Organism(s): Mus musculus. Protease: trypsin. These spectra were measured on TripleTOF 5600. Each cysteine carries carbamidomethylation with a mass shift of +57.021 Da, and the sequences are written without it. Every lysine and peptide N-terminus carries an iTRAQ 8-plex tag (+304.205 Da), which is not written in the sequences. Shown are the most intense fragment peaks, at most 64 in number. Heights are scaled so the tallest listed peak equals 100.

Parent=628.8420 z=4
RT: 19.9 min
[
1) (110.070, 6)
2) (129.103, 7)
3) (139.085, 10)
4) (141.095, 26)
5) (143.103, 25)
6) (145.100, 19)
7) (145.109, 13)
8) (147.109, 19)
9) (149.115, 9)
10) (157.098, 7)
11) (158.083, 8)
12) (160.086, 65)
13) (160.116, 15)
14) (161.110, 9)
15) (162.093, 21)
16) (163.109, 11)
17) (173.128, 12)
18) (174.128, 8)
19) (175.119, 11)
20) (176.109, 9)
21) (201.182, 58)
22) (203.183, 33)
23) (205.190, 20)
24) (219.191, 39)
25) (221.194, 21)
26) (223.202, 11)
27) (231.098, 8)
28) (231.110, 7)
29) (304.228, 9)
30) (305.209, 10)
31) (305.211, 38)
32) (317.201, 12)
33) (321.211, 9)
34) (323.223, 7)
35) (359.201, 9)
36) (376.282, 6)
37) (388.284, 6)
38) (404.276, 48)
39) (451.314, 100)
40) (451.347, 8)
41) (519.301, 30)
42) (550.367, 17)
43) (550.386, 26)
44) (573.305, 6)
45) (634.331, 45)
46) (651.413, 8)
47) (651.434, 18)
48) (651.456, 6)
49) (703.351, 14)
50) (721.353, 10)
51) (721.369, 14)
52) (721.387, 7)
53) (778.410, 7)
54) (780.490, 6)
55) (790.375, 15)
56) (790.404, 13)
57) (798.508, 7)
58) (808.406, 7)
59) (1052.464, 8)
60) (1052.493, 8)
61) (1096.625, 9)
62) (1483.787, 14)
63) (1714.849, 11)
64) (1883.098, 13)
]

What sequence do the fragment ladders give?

The precursor at m/z 628.8420, charge 4+, has a neutral mass of 2511.339 Da.

y ladder, starting at 19.018 for water plus a proton, read from the C-terminus:
y1 451.314: +432.296 = K(+304.21)
y2 550.386: +99.072 = V
y3 651.434: +101.048 = T
y4 798.508: +147.074 = F
Last y ion to MH+: 1713.84 = a gap (residues unknown)

b series, reading in from the N-terminus, initial value a proton (1.007):
b1 404.276: +403.269 = V with the terminal +304.21
b2 519.301: +115.025 = D
b3 634.331: +115.030 = D
b4 721.369: +87.038 = S
b5 808.406: +87.037 = S
b7 1052.464: +244.058 = a gap, perhaps D + E
b(n) 1714.849: +662.385 = a gap (residues unknown)

Sequence with mass gaps: VDDSS[244.058 Da][662.385 Da]FTVK.

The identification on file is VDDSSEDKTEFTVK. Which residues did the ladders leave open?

ED accounts for the 244.058 gap (calc. 244.070).
K[+304.2054]TE accounts for the 662.385 gap (calc. 662.391).
Total: 2511.347 Da calculated, 2511.339 Da from the precursor.

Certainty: 0.99
Peak labels: 451.314 y1, 550.386 y2, 651.434 y3, 798.508 y4, 404.276 b1, 519.301 b2, 634.331 b3, 721.369 b4, 808.406 b5, 1052.464 b7, 1714.849 b10, 780.490 y4-18, 703.351 b4-18, 790.375 b5-18, 376.282 a1, 305.211 cleaved tag